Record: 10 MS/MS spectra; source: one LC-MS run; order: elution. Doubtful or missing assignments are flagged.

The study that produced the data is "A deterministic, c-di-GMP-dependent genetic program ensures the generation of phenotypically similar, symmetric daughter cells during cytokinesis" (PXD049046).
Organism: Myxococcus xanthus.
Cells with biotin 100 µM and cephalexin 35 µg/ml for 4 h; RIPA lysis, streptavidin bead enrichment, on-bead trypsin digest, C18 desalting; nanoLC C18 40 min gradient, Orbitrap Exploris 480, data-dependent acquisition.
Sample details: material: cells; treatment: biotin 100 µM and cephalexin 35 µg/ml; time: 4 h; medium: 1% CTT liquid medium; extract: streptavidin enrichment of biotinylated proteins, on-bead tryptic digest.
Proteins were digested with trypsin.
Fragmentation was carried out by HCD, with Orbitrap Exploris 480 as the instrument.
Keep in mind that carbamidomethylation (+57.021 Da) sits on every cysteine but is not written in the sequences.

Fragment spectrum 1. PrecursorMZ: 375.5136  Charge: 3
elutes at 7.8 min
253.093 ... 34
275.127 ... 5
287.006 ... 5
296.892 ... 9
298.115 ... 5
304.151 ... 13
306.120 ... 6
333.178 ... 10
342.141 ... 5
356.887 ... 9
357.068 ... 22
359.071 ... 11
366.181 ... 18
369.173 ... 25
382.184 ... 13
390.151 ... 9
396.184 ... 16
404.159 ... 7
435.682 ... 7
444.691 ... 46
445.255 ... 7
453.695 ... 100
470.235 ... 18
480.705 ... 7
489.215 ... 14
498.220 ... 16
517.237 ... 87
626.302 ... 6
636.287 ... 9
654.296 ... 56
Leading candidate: RGTSDHHDAK via the M+1 peak
Estimated confidence: 0.99
Protein: NADPH-dependent ferric siderophore reductase (BHS09_17895, A0AAE6G0Y7)
Order not fixed by the main ion series: R1-D5
Fragment assignments: 253.093 -> DH internal, 275.127 -> HH internal, 304.151 -> y5^2, 333.178 -> y3, 369.173 -> precursor-H2O^3, 390.151 -> DHH internal, 396.184 -> b7^2, 444.691 -> b8-H2O^2, 453.695 -> b8^2, 470.235 -> y4, 480.705 -> b9-NH3^2, 489.215 -> b9^2, 517.237 -> b5, 626.302 -> a6, 636.287 -> b6-H2O, 654.296 -> b6

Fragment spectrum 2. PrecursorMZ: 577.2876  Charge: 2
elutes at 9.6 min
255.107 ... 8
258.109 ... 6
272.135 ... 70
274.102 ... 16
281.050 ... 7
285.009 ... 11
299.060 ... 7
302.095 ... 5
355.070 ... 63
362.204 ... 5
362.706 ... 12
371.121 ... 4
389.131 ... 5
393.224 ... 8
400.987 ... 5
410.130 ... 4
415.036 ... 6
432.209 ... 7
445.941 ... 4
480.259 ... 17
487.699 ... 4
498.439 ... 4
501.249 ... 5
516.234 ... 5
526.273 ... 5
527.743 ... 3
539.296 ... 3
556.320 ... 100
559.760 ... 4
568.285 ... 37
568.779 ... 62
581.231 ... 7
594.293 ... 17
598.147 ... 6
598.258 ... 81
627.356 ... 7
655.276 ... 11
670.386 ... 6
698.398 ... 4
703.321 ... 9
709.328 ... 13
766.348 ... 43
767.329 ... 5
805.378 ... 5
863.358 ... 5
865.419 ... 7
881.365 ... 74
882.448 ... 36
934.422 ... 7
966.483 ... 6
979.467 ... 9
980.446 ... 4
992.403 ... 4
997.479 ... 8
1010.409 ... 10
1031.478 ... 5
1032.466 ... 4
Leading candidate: RDPNN[Deamidated]GPLNR
Estimated confidence: 0.98
Order not fixed by the main ion series: P3-N5, P7-L8
Fragment assignments: 255.107 -> b2-NH3, 272.135 -> b2, 539.296 -> y5-NH3, 556.320 -> y5, 568.285 -> precursor-H2O^2, 568.779 -> precursor-NH3^2, 581.231 -> b5-NH3, 594.293 -> PNN[Deamidated]GPL internal, 598.258 -> b5, 655.276 -> b6, 865.419 -> b8, 882.448 -> y8, 979.467 -> b9, 980.446 -> y9-NH3, 997.479 -> y9

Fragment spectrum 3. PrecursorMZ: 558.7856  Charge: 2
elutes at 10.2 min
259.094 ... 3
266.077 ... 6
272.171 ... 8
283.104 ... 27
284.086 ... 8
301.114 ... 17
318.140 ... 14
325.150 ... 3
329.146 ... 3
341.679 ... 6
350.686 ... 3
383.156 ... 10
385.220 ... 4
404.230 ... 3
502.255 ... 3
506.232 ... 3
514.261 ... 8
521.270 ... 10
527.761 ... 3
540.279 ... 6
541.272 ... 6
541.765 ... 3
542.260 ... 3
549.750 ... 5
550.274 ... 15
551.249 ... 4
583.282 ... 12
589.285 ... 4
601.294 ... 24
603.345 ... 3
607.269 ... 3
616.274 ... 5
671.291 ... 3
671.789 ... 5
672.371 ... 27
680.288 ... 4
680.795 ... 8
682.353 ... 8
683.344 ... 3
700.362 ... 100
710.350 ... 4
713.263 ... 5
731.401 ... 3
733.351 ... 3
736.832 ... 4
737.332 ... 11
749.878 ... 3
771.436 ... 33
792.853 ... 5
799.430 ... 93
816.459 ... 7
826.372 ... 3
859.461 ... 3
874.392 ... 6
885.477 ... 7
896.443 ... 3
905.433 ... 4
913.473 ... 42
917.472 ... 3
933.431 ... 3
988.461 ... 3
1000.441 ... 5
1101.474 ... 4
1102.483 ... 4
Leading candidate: RVEESVVNQG
Estimated confidence: 0.99
Protein: Bifunctional ligase/repressor BirA (birA, P06709)
Order not fixed by the main ion series: R1-E3
Fragment assignments: 259.094 -> EE internal, 301.114 -> y3-NH3, 318.140 -> y3, 341.679 -> b6-H2O^2, 350.686 -> b6^2, 385.220 -> b3, 514.261 -> b4, 521.270 -> b9^2, 550.274 -> precursor-NH3^2, 583.282 -> b5-H2O, 601.294 -> b5, 672.371 -> a6, 682.353 -> b6-H2O, 700.362 -> b6, 771.436 -> a7, 799.430 -> b7, 885.477 -> a8, 896.443 -> b8-NH3, 913.473 -> b8

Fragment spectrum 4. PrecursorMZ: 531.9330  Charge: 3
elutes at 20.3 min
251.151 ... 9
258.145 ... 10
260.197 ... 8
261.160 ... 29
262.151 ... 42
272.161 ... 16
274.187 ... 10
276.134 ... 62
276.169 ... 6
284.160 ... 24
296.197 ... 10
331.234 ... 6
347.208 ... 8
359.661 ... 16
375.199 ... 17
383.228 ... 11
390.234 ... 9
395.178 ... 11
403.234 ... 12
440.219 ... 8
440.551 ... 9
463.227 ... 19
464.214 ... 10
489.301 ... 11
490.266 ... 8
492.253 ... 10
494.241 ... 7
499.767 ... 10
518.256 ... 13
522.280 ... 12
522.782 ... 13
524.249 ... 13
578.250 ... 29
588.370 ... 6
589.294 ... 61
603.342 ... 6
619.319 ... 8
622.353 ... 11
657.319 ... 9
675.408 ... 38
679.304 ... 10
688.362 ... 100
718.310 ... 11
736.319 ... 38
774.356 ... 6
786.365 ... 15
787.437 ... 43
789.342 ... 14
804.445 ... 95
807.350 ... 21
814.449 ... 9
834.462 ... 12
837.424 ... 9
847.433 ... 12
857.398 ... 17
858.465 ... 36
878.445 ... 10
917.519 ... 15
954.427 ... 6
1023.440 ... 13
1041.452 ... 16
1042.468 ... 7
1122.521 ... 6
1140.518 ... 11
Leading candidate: AVSPVVSFAGTNSN[Deamidated]SR
Estimated confidence: 0.50
Also possible: AVSPVVSFAGTN[Deamidated]SNSR, 0.50
The fragments leave the site open.
Fragment assignments (first sequence): 258.145 -> b3, 262.151 -> y2, 276.134 -> FAG internal, 284.160 -> VSP internal, 296.197 -> PVV internal, 359.661 -> y7-H2O^2, 383.228 -> VSPV internal, 395.178 -> y8-H2O^2, 464.214 -> y4, 578.250 -> y5, 622.353 -> b7-H2O, 679.304 -> y6, 718.310 -> y7-H2O, 736.319 -> y7, 787.437 -> b8, 789.342 -> y8-H2O, 807.350 -> y8, 858.465 -> b9, 954.427 -> y9, 1023.440 -> y10-H2O, 1041.452 -> y10, 1122.521 -> y11-H2O, 1140.518 -> y11

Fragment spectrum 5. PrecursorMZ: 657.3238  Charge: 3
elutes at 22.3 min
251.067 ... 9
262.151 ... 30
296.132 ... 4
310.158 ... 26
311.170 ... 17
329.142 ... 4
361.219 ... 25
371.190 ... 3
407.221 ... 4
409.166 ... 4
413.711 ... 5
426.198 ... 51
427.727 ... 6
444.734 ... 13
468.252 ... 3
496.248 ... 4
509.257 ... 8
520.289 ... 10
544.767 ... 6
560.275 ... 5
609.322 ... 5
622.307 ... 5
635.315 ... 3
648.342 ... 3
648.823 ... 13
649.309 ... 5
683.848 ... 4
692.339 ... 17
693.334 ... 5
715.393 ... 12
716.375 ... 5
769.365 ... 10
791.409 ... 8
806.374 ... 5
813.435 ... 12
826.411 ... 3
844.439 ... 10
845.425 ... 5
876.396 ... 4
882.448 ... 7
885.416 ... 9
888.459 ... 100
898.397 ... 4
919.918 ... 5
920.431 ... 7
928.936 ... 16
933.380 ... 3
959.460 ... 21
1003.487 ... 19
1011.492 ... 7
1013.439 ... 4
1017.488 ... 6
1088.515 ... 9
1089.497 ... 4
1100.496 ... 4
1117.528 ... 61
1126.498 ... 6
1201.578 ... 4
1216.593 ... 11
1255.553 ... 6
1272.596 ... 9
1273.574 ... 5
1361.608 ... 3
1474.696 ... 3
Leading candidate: LSSAHLCLEDEK[Biotin]VSR
Estimated confidence: 0.90
Order not fixed by the main ion series: S3-A4, S14-R15
Fragment assignments: 262.151 -> y2, 296.132 -> SAH internal, 361.219 -> y3, 413.711 -> y5-H2O^2, 496.248 -> b5, 715.393 -> y4, 769.365 -> b7, 806.374 -> y11^2, 826.411 -> y5-H2O, 844.439 -> y5, 882.448 -> b8, 885.416 -> y13^2, 919.918 -> y14-H2O^2, 920.431 -> y14-NH3^2, 928.936 -> y14^2, 959.460 -> y6, 1011.492 -> b9, 1088.515 -> y7, 1126.498 -> b10, 1201.578 -> y8, 1255.553 -> b11, 1361.608 -> y9, 1474.696 -> y10

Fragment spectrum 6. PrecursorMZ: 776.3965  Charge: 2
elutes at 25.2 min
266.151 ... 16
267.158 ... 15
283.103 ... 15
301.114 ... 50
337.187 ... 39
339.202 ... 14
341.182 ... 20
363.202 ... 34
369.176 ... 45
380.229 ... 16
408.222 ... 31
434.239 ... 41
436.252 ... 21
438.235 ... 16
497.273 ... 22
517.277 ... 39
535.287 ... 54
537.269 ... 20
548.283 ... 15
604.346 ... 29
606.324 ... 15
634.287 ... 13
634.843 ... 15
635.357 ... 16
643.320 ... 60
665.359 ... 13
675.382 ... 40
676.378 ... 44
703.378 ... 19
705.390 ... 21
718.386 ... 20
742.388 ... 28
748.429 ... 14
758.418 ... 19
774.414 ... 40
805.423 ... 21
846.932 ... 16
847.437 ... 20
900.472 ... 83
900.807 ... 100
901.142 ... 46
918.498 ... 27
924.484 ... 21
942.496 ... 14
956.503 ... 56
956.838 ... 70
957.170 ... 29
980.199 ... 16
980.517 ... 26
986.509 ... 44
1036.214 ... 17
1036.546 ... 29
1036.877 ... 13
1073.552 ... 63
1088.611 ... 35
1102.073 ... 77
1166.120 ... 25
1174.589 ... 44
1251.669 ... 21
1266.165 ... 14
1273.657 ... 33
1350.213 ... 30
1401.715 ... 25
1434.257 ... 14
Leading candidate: DGQYGLIEPHAPAIA
Estimated confidence: 0.70
Fragment assignments: 283.103 -> b3-H2O, 301.114 -> b3, 634.287 -> b6, 676.378 -> y7, 805.423 -> y8, 918.498 -> y9, 1088.611 -> y11, 1251.669 -> y12

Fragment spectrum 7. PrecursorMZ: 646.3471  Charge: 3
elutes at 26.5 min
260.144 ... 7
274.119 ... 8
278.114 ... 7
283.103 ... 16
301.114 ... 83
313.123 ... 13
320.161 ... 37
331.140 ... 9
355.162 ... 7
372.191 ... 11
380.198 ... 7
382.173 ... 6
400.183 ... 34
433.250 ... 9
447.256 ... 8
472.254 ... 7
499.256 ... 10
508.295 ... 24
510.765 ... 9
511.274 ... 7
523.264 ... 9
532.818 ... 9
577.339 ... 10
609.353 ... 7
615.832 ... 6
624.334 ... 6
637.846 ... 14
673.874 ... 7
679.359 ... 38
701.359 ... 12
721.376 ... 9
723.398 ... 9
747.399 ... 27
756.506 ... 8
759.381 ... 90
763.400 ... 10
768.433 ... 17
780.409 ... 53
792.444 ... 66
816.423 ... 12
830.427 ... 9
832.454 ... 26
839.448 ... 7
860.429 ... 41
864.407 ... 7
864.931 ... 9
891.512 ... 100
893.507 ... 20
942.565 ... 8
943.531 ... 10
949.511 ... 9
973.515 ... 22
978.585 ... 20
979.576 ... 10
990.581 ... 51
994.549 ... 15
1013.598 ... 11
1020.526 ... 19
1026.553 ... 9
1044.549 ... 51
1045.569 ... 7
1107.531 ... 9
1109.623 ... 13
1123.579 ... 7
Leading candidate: MKVNN[Deamidated]ILETIGNTPHVR
Estimated confidence: 0.50
Also possible: MKVN[Deamidated]NILETIGNTPHVR, 0.45
The fragments leave the site open.
Fragment assignments (first sequence): 260.144 -> b2, 447.256 -> y8^2, 472.254 -> b8^2, 508.295 -> y4, 609.353 -> y5, 701.359 -> b6, 723.398 -> y6, 763.400 -> y7-NH3, 780.409 -> y7, 839.448 -> y15^2, 893.507 -> y8, 994.549 -> y9, 1026.553 -> b9-H2O, 1044.549 -> b9, 1123.579 -> y10

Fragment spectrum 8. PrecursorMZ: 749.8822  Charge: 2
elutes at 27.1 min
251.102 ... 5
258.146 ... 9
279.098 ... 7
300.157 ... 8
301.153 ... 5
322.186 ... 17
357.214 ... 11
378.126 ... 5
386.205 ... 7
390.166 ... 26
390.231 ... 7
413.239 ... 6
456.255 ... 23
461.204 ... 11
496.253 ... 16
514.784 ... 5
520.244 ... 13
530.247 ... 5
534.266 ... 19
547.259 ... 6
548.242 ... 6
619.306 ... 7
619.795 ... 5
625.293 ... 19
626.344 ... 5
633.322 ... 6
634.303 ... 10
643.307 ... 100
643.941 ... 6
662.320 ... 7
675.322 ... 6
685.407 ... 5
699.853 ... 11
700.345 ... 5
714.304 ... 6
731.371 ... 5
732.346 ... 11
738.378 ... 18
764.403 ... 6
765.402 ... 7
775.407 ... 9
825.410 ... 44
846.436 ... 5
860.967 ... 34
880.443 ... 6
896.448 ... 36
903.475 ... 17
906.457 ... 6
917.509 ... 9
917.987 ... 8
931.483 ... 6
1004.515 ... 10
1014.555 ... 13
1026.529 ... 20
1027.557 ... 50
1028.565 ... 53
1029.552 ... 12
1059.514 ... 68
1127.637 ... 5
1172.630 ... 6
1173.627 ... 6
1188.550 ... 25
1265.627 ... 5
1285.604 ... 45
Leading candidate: VLPEYASLESFSR via the M+1 peak
Estimated confidence: 0.99
Order not fixed by the main ion series: S10-R13
Fragment assignments: 390.166 -> PEY internal, 461.204 -> PEYA internal, 496.253 -> y4, 625.293 -> y5, 634.303 -> y11-H2O^2, 643.307 -> y11^2, 699.853 -> y12^2, 738.378 -> y6, 825.410 -> y7, 896.448 -> y8, 1059.514 -> y9, 1188.550 -> y10, 1285.604 -> y11

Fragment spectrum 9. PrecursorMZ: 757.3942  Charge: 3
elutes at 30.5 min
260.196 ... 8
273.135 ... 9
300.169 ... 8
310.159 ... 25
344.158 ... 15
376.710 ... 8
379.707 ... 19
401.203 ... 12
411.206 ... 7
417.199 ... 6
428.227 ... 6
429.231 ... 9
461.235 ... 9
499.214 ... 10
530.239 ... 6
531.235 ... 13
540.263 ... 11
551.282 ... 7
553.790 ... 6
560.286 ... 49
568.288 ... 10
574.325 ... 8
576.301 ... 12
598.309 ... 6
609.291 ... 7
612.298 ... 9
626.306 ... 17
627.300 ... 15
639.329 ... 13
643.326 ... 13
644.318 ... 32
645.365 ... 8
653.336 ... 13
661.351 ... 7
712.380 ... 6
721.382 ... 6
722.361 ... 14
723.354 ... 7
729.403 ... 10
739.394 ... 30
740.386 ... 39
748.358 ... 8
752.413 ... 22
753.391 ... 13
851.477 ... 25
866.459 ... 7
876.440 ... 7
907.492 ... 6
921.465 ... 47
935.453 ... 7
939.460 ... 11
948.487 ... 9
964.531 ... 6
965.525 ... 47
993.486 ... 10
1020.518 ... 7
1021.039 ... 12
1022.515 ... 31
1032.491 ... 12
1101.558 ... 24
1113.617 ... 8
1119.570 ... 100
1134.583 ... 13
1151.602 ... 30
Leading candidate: VLGQK[Biotin]VNWPTYPSGQELK
Estimated confidence: 0.80
Fragment assignments: 260.196 -> y2, 376.710 -> b5^2, 379.707 -> y7^2, 461.235 -> y8^2, 499.214 -> PSGQE internal, 540.263 -> GQK[Biotin] internal, 551.282 -> y10-H2O^2, 560.286 -> y10^2, 568.288 -> K[Biotin]VN internal, 574.325 -> y5, 576.301 -> b8^2, 612.298 -> PSGQEL internal, 639.329 -> GQK[Biotin]V internal, 644.318 -> y6-NH3, 653.336 -> y11^2, 661.351 -> y6, 740.386 -> y7-H2O, 752.413 -> b5, 851.477 -> b6, 921.465 -> y8, 948.487 -> b7-NH3, 965.525 -> b7, 1020.518 -> y16-H2O^2, 1022.515 -> y9, 1101.558 -> y10-H2O, 1119.570 -> y10, 1134.583 -> b8-NH3, 1151.602 -> b8

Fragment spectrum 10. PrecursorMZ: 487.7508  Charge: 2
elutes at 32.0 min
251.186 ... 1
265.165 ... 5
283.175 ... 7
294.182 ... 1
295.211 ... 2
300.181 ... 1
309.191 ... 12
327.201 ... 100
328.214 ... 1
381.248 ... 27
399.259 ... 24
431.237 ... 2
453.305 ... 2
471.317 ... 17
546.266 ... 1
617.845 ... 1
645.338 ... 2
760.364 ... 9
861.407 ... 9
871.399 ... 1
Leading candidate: LTDVDHFK
Estimated confidence: 0.90
Order not fixed by the main ion series: F7-K8
Fragment assignments: 294.182 -> y2, 431.237 -> y3, 546.266 -> y4, 645.338 -> y5, 760.364 -> y6, 861.407 -> y7